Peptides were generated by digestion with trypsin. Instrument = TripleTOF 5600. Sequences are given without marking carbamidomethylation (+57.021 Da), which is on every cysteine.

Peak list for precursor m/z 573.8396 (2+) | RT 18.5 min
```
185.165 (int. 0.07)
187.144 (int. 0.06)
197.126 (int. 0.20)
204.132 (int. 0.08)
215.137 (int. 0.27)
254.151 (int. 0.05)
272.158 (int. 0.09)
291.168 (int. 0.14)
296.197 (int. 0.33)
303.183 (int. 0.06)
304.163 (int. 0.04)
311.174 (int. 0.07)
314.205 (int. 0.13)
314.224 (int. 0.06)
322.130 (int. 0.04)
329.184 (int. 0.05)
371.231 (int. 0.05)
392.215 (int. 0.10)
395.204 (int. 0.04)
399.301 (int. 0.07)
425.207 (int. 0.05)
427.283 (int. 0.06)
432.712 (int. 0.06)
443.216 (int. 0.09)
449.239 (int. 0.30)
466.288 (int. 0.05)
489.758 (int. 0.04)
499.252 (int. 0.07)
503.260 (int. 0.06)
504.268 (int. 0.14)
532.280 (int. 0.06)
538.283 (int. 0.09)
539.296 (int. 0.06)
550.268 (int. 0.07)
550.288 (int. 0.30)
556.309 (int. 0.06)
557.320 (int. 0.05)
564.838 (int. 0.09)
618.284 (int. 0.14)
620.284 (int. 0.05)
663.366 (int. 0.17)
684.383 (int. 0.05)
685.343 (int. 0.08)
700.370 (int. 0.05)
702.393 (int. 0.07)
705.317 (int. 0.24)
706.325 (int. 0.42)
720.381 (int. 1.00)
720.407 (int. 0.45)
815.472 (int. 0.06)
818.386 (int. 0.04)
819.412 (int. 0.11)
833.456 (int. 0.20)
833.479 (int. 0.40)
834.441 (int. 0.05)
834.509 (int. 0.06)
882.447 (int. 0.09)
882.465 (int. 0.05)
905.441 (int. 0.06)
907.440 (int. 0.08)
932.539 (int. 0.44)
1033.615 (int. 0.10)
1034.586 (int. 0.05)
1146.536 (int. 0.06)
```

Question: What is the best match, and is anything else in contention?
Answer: LTVIGITGTSGK 99%

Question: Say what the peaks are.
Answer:
187.144	a_2+
197.126	b_2-H2O+
204.132	y_2+
215.137	b_2+
254.151	internal GIT-H2O
272.158	internal GIT
291.168	y_3+
296.197	b_3-H2O+
314.205	b_3+
329.184	internal GITG
371.231	internal TVIG
392.215	y_4+
427.283	b_4+
449.239	y_5+
532.280	y_6-H2O+
550.288	y_6+
564.838	parent-H2O++
663.366	y_7+
720.381	y_8+
815.472	y_9-H2O+
833.479	y_9+
932.539	y_10+

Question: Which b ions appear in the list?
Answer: b2, b3 and b4.